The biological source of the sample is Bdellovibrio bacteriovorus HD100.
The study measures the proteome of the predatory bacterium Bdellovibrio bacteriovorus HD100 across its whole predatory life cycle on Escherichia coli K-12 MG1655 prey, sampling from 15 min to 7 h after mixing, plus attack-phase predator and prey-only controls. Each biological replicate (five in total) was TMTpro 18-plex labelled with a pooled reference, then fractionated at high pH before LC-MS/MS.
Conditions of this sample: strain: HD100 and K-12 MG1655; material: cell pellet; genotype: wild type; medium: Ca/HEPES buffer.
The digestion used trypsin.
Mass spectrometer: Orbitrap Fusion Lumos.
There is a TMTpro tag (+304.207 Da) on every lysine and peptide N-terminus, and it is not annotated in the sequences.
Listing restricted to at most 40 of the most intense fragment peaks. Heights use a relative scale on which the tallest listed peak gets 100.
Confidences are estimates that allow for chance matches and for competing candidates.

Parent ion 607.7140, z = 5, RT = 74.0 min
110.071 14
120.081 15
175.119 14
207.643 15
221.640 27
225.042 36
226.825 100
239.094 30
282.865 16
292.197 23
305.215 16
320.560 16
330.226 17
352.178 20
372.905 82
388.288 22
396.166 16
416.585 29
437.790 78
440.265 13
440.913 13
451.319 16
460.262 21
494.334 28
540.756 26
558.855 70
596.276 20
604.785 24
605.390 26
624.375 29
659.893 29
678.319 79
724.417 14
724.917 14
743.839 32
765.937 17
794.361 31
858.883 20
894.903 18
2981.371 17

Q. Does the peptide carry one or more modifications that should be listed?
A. No, there is none to report.

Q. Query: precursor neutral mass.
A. The m/z less the proton mass (1.00728), all multiplied by 5, is 3033.534 Da.

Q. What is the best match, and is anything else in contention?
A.
- HKIEMAETMFQYVDQDRER [99%]

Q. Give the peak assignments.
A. [(110.07, "immonium H"), (120.08, "immonium F"), (175.12, "y1"), (221.64, "b1^2"), (292.20, "b2^3"), (305.22, "tag ion"), (352.18, "y5^2"), (372.91, "b4^3"), (416.59, "b5^3"), (437.79, "b2^2"), (440.27, "b6^3"), (460.26, "y3"), (494.33, "b3^2"), (540.76, "y8^2"), (558.86, "b4^2"), (596.28, "y9-17^2"), (604.79, "y9^2"), (624.38, "b5^2"), (659.89, "b6^2"), (678.32, "y10^2"), (724.42, "b7^2"), (724.92, "b7^2 13C"), (743.84, "y11^2"), (765.94, "b8-18^2"), (794.36, "y12^2"), (858.88, "y13^2")]

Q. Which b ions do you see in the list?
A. b1, b2, b3, b4, b5, b6 and b7.

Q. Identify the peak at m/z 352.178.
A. m/z 352.178 is assigned as y5^2, that is, the last 5 residues (QDRER), charge 2+.

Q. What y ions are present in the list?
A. y1, y3, y5, y8, y9, y10, y11, y12 and y13.

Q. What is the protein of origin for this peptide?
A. Putative ribosomal protein N-acetyltransferase (Bd1164, Q6MNS3), residues 20 to 38.